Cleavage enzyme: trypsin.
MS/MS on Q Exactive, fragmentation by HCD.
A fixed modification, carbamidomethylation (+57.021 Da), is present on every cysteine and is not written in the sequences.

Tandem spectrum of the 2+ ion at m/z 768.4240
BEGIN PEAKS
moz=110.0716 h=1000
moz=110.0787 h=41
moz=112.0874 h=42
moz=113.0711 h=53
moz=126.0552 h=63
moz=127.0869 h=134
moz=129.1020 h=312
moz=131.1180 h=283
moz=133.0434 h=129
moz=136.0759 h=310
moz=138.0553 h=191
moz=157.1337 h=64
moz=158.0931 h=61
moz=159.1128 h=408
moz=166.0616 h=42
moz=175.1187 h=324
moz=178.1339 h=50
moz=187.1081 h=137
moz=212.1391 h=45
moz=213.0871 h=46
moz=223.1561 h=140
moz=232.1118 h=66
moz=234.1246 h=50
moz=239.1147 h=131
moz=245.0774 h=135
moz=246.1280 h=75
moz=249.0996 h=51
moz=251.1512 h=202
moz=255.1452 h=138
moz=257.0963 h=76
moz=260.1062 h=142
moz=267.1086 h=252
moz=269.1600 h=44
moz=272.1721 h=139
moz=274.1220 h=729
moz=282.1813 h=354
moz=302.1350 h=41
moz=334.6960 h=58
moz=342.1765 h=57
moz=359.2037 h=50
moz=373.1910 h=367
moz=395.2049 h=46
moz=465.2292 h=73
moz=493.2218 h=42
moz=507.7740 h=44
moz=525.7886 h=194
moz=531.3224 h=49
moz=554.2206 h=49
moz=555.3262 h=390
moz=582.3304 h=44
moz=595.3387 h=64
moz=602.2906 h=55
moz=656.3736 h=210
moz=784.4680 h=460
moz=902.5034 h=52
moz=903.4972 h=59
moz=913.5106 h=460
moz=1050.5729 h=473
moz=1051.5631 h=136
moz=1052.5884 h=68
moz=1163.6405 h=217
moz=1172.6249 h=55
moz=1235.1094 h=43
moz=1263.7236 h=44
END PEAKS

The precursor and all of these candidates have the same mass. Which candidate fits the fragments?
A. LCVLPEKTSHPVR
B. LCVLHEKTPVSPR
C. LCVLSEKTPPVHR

LCVLHEKTPVSPR, option B.

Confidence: confident, 99%
What each peak is: 110.0716 [imm. H]; 112.0874 [imm. R-NH3]; 133.0434 [imm. C(cam)]; 158.0931 [y_1-NH3]; 159.1128 [VS-CO internal]; 175.1187 [y_1]; 187.1081 [VS internal]; 223.1561 [LH-CO internal]; 232.1118 [CV-CO internal]; 239.1147 [HE-CO internal]; 246.1280 [a_2]; 249.0996 [HE-H2O internal]; 251.1512 [LH internal]; 255.1452 [y_2-NH3]; 260.1062 [CV internal]; 267.1086 [HE internal]; 272.1721 [y_2]; 274.1220 [b_2]; 342.1765 [y_3-NH3]; 359.2037 [y_3]; 373.1910 [b_3]; 395.2049 [HEK internal]; 525.7886 [y_9 2+]; 555.3262 [y_5]; 582.3304 [y_10 2+]; 656.3736 [y_6]; 784.4680 [y_7]; 913.5106 [y_8]; 1050.5729 [y_9]